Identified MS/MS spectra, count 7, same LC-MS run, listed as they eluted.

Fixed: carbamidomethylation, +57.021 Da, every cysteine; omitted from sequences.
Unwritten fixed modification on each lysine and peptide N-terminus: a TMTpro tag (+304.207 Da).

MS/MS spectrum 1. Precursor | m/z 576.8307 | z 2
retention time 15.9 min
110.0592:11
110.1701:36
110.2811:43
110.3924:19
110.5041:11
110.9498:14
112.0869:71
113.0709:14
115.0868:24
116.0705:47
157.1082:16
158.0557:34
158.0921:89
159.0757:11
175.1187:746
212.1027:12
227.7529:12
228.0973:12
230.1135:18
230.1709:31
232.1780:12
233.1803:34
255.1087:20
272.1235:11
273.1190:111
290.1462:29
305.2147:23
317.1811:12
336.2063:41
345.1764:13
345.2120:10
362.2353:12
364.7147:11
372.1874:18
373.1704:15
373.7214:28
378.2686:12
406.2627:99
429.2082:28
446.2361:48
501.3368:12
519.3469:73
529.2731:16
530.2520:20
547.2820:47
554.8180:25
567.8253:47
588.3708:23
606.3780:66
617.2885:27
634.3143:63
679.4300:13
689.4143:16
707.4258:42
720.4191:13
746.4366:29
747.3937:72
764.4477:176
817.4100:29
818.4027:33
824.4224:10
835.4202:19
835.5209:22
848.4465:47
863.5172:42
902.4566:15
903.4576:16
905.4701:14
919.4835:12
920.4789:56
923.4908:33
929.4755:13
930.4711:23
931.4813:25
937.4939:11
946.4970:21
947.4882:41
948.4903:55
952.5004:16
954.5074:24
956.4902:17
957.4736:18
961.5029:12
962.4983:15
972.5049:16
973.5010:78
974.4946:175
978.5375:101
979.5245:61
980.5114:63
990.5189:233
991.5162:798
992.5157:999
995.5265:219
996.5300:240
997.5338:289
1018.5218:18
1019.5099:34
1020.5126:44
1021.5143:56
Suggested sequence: TLSTGVDR
Conf.: 99%
Mods: only the fixed ones | Chemical formula: C42[13C]7H86N12[15N]2O17
Ions assigned: 175.1187 (y1) | 290.1462 (y2) | 446.2361 (y4) | 547.2820 (y5) | 634.3143 (y6) | 747.3937 (y7) | 406.2627 (b1) | 519.3469 (b2) | 606.3780 (b3) | 707.4258 (b4) | 764.4477 (b5) | 863.5172 (b6) | 978.5375 (b7) | 157.1082 (y1-18) | 158.0921 (y1-17) | 273.1190 (y2-17) | 372.1874 (y3-17) | 429.2082 (y4-17) | 529.2731 (y5-18) | 530.2520 (y5-17) | 617.2885 (y6-17) | 501.3368 (b2-18) | 588.3708 (b3-18) | 689.4143 (b4-18) | 746.4366 (b5-18) | 378.2686 (a1) | 679.4300 (a4) | 835.5209 (a6) | 567.8253 (p-18^2) | 272.1235 (int GVD) | 345.1764 (int STGV) | 373.1704 (int TGVD) | 112.0869 (imm R-17) | 305.2147 (cleaved tag)

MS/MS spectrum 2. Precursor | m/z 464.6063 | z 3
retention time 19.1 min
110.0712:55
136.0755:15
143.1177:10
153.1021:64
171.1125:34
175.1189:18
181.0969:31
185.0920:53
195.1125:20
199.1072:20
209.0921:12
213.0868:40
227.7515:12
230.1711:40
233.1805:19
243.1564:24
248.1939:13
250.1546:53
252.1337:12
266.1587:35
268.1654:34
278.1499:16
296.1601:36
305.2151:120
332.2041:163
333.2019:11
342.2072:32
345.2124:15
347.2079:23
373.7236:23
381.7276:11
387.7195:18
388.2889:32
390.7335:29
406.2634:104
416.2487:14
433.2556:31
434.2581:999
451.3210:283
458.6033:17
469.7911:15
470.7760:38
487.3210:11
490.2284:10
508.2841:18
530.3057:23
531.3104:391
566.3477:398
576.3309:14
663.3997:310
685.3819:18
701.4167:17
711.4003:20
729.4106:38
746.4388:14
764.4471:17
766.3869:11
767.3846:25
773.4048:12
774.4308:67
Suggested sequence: EPPTPDK
Conf.: 99%
Mods: only the fixed ones | Chemical formula: C50[13C]14H104N10[15N]4O19
Ions assigned: 451.3210 (y1) | 566.3477 (y2) | 663.3997 (y3) | 332.2041 (y3^2) | 764.4471 (y4) | 434.2581 (b1) | 531.3104 (b2) | 729.4106 (b4) | 746.4388 (y4-18) | 373.7236 (y4-18^2) | 470.7760 (y6-18^2) | 711.4003 (b4-18) | 406.2634 (a1) | 701.4167 (a4) | 458.6033 (p-18^3) | 171.1125 (int PT-28) | 181.0969 (int PT-18) | 185.0920 (int PD-28) | 195.1125 (int PP) | 199.1072 (int PT) | 213.0868 (int PD) | 278.1499 (int PPT-18) | 296.1601 (int PPT) | 305.2151 (cleaved tag)

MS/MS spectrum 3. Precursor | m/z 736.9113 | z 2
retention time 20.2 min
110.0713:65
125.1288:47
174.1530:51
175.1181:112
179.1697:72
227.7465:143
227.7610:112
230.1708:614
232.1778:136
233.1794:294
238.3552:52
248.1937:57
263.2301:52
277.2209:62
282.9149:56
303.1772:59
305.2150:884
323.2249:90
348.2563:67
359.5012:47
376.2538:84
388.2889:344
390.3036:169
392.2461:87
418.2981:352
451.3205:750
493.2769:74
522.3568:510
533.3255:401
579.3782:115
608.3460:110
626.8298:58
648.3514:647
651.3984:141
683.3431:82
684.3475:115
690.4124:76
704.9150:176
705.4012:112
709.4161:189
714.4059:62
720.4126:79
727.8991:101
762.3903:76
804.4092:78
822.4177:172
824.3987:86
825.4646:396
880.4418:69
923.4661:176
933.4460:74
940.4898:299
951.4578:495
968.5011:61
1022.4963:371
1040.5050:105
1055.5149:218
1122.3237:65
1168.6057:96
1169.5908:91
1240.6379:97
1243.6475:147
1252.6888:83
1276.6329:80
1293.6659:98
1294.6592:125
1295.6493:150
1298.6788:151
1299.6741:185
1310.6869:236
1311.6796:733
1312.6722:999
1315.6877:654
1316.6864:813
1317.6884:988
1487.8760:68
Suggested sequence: LDDSSEAK
Conf.: 99%
Mods: only the fixed ones | Chemical formula: C50[13C]14H107N11[15N]4O23
Ions assigned: 451.3205 (y1) | 522.3568 (y2) | 651.3984 (y3) | 825.4646 (y5) | 940.4898 (y6) | 1055.5149 (y7) | 418.2981 (b1) | 533.3255 (b2) | 648.3514 (b3) | 822.4177 (b5) | 951.4578 (b6) | 1022.4963 (b7) | 923.4661 (y6-17) | 804.4092 (b5-18) | 933.4460 (b6-18) | 390.3036 (a1) | 727.8991 (p-18^2) | 305.2150 (cleaved tag)

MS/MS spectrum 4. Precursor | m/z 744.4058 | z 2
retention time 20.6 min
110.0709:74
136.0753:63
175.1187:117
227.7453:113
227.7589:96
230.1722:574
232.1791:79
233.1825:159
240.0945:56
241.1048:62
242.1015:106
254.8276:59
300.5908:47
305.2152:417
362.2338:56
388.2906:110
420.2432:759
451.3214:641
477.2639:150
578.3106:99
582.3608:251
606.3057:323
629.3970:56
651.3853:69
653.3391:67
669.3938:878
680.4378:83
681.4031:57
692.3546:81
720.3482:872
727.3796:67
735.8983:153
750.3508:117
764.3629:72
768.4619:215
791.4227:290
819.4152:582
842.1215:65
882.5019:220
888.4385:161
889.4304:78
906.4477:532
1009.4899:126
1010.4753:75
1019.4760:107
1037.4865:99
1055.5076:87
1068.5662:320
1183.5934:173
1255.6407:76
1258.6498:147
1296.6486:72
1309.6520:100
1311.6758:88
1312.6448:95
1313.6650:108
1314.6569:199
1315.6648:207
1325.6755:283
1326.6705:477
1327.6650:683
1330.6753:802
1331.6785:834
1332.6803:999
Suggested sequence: DGENVSMK
Conf.: 99%
Mods: only the fixed ones | Chemical formula: C50[13C]14H108N12[15N]4O21S
Ions assigned: 451.3214 (y1) | 582.3608 (y2) | 669.3938 (y3) | 768.4619 (y4) | 882.5019 (y5) | 1068.5662 (y7) | 420.2432 (b1) | 477.2639 (b2) | 606.3057 (b3) | 720.3482 (b4) | 819.4152 (b5) | 906.4477 (b6) | 1037.4865 (b7) | 651.3853 (y3-18) | 888.4385 (b6-18) | 889.4304 (b6-17) | 1019.4760 (b7-18) | 578.3106 (a3) | 692.3546 (a4) | 791.4227 (a5) | 1009.4899 (a7) | 735.8983 (p-17^2) | 305.2152 (cleaved tag)

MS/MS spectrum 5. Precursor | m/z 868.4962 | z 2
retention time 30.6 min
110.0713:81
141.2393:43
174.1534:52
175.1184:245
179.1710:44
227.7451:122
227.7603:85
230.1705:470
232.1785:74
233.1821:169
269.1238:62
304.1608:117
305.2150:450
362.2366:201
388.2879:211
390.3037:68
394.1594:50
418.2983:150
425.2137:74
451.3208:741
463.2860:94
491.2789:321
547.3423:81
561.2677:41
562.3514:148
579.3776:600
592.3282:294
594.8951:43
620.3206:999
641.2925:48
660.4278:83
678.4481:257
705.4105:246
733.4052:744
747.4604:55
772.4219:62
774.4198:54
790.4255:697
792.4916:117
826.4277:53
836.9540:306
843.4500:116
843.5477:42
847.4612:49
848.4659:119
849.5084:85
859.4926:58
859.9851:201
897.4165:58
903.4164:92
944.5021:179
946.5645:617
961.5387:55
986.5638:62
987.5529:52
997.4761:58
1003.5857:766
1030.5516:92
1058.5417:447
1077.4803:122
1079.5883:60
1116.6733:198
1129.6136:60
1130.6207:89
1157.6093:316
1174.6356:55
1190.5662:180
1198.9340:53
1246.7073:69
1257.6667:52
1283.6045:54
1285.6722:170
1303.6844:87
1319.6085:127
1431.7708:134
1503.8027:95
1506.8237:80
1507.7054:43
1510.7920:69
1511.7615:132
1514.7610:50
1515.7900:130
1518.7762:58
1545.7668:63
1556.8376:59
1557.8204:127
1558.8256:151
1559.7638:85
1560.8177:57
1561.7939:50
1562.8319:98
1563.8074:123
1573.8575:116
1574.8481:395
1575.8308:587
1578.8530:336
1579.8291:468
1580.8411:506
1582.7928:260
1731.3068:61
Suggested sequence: GEELGPGNVQK
Conf.: 99%
Mods: only the fixed ones | Chemical formula: C63[13C]14H128N16[15N]4O24
Ions assigned: 451.3208 (y1) | 579.3776 (y2) | 678.4481 (y3) | 792.4916 (y4) | 849.5084 (y5) | 946.5645 (y6) | 1003.5857 (y7) | 1116.6733 (y8) | 362.2366 (b1) | 491.2789 (b2) | 620.3206 (b3) | 733.4052 (b4) | 790.4255 (b5) | 944.5021 (b7) | 1058.5417 (b8) | 1157.6093 (b9) | 1285.6722 (b10) | 562.3514 (y2-17) | 986.5638 (y7-17) | 772.4219 (b5-18) | 463.2860 (a2) | 592.3282 (a3) | 705.4105 (a4) | 1030.5516 (a8) | 1129.6136 (a9) | 859.4926 (p-18^2) | 859.9851 (p-17^2) | 269.1238 (int PGN) | 305.2150 (cleaved tag)

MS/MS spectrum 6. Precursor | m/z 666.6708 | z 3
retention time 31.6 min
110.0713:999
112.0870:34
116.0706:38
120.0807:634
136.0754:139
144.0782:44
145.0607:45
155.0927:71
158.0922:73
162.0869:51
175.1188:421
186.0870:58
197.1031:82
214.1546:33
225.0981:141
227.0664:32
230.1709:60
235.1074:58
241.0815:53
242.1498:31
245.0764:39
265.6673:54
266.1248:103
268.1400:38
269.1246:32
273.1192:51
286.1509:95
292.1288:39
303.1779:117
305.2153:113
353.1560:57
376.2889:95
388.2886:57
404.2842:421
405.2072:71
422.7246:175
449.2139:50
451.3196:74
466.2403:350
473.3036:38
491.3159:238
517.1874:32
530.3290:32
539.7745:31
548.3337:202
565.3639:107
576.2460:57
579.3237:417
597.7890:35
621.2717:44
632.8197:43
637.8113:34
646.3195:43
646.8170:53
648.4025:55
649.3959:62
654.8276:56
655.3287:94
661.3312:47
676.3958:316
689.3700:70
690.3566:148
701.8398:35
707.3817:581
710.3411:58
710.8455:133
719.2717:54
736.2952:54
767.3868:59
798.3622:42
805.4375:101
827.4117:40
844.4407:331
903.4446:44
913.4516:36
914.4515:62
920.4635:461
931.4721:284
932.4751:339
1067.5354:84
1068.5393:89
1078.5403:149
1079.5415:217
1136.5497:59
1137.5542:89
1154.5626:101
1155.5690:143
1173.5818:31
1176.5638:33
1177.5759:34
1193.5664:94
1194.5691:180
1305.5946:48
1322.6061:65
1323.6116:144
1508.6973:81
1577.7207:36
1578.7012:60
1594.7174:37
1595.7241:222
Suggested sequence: VSGQEDFSHQLYQR
Conf.: 99%
Mods: only the fixed ones | Chemical formula: C81[13C]7H133N23[15N]2O28
Ions assigned: 175.1188 (y1) | 303.1779 (y2) | 466.2403 (y3) | 579.3237 (y4) | 707.3817 (y5) | 844.4407 (y6) | 422.7246 (y6^2) | 931.4721 (y7) | 1078.5403 (y8) | 539.7745 (y8^2) | 1193.5664 (y9) | 1322.6061 (y10) | 1594.7174 (y13) | 404.2842 (b1) | 491.3159 (b2) | 548.3337 (b3) | 676.3958 (b4) | 805.4375 (b5) | 920.4635 (b6) | 1067.5354 (b7) | 1154.5626 (b8) | 646.3195 (b9^2) | 710.3411 (b10^2) | 158.0922 (y1-17) | 286.1509 (y2-17) | 449.2139 (y3-17) | 690.3566 (y5-17) | 827.4117 (y6-17) | 914.4515 (y7-17) | 1305.5946 (y10-17) | 473.3036 (b2-18) | 530.3290 (b3-18) | 903.4446 (b6-17) | 1136.5497 (b8-18) | 376.2889 (a1) | 648.4025 (a4) | 145.0607 (int SG) | 186.0870 (int GQ) | 197.1031 (int SH-28) | 214.1546 (int QL-28) | 225.0981 (int SH) | 227.0664 (int ED-18) | 235.1074 (int FS) | 242.1498 (int QL) | 245.0764 (int ED) | 266.1248 (int HQ) | 273.1192 (int SGQ) | 292.1288 (int YQ) | 353.1560 (int SHQ) | 110.0713 (imm H) | 112.0870 (imm R-17) | 120.0807 (imm F) | 136.0754 (imm Y) | 305.2153 (cleaved tag) | 646.8170 (b9^2 isotope) | 1068.5393 (b7 isotope) | 1155.5690 (b8 isotope)

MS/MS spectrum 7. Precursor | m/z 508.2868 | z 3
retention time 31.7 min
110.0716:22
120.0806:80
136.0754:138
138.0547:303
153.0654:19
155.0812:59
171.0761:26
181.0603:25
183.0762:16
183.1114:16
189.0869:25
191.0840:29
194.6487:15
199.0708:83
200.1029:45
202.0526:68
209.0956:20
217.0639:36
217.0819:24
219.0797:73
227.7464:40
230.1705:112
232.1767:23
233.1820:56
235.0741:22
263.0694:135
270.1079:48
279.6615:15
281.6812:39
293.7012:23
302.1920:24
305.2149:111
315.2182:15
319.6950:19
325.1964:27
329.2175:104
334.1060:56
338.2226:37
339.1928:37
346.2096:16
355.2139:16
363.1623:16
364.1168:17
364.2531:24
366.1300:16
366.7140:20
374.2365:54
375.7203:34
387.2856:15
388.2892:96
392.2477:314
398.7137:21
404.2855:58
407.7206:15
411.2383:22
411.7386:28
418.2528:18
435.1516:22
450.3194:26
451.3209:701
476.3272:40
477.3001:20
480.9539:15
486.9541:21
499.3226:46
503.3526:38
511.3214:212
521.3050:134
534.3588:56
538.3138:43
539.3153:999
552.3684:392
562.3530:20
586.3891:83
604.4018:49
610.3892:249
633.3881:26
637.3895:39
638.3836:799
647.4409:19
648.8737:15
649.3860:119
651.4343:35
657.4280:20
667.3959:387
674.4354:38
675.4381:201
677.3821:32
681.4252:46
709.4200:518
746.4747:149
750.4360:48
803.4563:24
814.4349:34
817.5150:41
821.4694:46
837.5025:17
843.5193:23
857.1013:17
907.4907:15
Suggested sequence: SFVAM(+15.99)DTK
Conf.: 99%
Mods: oxidation on M5 | Chemical formula: C55[13C]14H113N11[15N]4O20S
Ions assigned: 451.3209 (y1) | 552.3684 (y2) | 667.3959 (y3) | 814.4349 (y4) | 407.7206 (y4^2) | 392.2477 (b1) | 539.3153 (b2) | 638.3836 (b3) | 709.4200 (b4) | 534.3588 (y2-18) | 649.3860 (y3-18) | 325.1964 (y3-18^2) | 750.4360 (y4-64) | 375.7203 (y4-64^2) | 398.7137 (y4-18^2) | 821.4694 (y5-64) | 521.3050 (b2-18) | 907.4907 (b6-64) | 364.2531 (a1) | 511.3214 (a2) | 610.3892 (a3) | 681.4252 (a4) | 486.9541 (p-64^3) | 189.0869 (int DT-28) | 191.0840 (int AM(+15.99)-28) | 199.0708 (int DT-18) | 217.0819 (int DT) | 219.0797 (int AM(+15.99)) | 235.0741 (int M(+15.99)D-28) | 263.0694 (int M(+15.99)D) | 334.1060 (int AM(+15.99)D) | 364.1168 (int M(+15.99)DT) | 120.0806 (imm F) | 305.2149 (cleaved tag)

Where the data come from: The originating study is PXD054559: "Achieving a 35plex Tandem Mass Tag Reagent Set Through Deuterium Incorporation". The sample was obtained from Homo sapiens. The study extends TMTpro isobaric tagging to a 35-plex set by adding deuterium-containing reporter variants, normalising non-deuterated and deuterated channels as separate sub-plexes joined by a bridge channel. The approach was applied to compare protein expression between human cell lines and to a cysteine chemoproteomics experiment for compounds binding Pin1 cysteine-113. Experimental condition: material: cells. enzyme=trypsin. Frag. method: HCD.